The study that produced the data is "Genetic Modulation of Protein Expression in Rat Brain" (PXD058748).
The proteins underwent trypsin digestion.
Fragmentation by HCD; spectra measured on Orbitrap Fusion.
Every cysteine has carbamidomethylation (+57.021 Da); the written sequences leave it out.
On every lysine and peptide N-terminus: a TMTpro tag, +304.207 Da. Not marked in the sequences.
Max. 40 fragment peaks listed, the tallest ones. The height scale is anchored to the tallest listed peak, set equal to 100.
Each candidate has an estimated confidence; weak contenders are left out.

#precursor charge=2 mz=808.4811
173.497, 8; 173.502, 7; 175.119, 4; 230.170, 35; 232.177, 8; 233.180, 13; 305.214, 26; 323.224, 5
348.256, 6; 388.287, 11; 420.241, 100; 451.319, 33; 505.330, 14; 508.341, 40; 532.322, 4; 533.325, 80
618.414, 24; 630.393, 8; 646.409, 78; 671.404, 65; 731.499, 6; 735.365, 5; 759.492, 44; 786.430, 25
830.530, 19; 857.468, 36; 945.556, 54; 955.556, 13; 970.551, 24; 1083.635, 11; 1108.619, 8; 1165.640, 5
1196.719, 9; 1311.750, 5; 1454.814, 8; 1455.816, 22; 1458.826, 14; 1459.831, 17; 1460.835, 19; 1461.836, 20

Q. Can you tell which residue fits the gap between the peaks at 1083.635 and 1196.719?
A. Observed 113.084, residue mass 113.084, matched to leucine or isoleucine (L/I).

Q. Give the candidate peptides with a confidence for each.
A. DLILADYGK - 99%

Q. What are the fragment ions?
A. 451.319 is y1, 508.341 is y2, 671.404 is y3, 786.430 is y4, 857.468 is y5, 970.551 is y6, 1083.635 is y7, 1196.719 is y8, 420.241 is b1, 533.325 is b2, 646.409 is b3, 759.492 is b4, 830.530 is b5, 945.556 is b6, 1108.619 is b7, 1165.640 is b8, 505.330 is a2, 618.414 is a3, 731.499 is a4, 305.214 is whole tag

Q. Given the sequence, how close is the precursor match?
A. Referenced to the computed m/z of 808.4812, the error is -0.1 ppm.